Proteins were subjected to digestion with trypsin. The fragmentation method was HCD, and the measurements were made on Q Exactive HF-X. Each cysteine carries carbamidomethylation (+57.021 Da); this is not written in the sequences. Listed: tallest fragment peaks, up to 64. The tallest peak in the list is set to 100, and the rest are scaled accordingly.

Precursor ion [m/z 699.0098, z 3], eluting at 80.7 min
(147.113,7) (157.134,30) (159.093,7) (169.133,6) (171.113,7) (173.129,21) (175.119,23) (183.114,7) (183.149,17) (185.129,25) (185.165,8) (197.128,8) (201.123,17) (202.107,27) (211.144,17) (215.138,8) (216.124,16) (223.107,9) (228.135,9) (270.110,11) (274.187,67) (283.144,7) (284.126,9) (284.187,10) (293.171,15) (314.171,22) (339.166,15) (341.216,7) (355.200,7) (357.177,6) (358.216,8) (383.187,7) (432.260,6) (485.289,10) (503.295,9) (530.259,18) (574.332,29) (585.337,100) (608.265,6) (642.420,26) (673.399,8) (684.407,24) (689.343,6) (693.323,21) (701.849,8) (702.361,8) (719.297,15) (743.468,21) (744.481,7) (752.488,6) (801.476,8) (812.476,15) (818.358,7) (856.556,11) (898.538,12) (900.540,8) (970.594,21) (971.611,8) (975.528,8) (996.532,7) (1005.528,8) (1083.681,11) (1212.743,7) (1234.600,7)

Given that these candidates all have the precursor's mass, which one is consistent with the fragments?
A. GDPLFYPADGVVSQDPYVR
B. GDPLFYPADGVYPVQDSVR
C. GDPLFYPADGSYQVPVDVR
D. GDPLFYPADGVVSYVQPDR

C
Number of matched b and y ions: 8 for A, 8 for B, 13 for C and 7 for D.

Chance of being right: 99%
What each peak is: 585.337 (y5), 274.187 (y2), 684.407 (y6), 175.119 (y1), 314.171 (internal VDV), 693.323 (b6), 530.259 (b5), 293.171 (y5^2+), 812.476 (y7), 270.110 (b3), 284.126 (internal PAD), 701.849 (y13^2+), 975.528 (y8), 1234.600 (y11), 383.187 (b4), 355.200 (a4)